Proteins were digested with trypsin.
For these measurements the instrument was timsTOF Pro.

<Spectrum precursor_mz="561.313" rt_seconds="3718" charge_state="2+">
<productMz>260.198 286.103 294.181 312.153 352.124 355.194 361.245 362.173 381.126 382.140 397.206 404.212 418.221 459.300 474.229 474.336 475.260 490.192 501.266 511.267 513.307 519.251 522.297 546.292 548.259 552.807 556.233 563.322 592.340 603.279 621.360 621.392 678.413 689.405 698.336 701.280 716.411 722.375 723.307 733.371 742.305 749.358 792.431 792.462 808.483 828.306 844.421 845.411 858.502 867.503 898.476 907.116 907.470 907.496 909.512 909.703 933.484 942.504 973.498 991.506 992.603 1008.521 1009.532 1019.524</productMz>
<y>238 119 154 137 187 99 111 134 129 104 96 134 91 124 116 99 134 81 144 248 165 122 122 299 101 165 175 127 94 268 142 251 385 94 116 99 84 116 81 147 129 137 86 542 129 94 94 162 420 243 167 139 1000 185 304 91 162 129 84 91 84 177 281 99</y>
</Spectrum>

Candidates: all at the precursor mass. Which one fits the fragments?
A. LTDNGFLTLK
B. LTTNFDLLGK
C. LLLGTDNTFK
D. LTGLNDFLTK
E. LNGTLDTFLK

A - LTDNGFLTLK.

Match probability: 0.99
Annotation:
260.198  y2
312.153  b3-H2O
361.245  y3
474.336  y4
552.807  precursor-NH3²⁺
621.392  y5
678.413  y6
792.462  y7
844.421  b8-H2O
845.411  b8-NH3
907.496  y8
991.506  y9-NH3
1008.521  y9